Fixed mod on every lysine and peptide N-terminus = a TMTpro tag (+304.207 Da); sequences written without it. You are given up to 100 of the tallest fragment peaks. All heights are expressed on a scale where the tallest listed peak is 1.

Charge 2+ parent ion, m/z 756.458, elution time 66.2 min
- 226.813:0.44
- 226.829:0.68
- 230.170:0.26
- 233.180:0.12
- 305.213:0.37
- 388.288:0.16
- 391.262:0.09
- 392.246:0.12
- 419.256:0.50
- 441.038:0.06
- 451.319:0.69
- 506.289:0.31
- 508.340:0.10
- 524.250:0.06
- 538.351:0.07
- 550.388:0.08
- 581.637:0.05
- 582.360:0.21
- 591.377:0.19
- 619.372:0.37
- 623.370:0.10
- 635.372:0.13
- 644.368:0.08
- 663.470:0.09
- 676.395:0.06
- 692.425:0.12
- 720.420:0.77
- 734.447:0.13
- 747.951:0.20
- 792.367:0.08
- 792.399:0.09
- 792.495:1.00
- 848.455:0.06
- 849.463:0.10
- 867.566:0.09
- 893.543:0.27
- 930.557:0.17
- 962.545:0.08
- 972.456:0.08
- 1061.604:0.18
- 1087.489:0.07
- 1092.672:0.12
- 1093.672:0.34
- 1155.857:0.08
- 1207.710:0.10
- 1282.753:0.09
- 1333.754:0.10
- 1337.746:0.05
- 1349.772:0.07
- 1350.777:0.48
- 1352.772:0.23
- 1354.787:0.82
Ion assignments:
451.319,y1
582.360,y2
792.495,y4
893.543,y5
392.246,b1
506.289,b2
619.372,b3
720.420,b4
930.557,b6
1061.604,b7
591.377,a3
692.425,a4
747.951,precursor-NH3++
305.213,tag ion
Candidate: SNLTPLMK 99%
Modifications: only the fixed ones; Calculated mass: 1510.9038 Da; Matched intensity: 44%; Backbone bonds with an ion: 6 of 7; From protein: DNA mismatch repair protein MutS (mutS, Q6MLQ3); Observed mass: 1510.901 Da

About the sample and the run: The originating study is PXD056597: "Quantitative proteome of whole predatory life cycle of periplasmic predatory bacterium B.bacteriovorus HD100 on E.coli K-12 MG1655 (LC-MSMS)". Sample species: Bdellovibrio bacteriovorus HD100. Conditions of this sample: strain: HD100 and K-12 MG1655; material: cell pellet; genotype: wild type; medium: Ca/HEPES buffer. Peptides were generated by digestion with trypsin. Acquired on Orbitrap Fusion Lumos.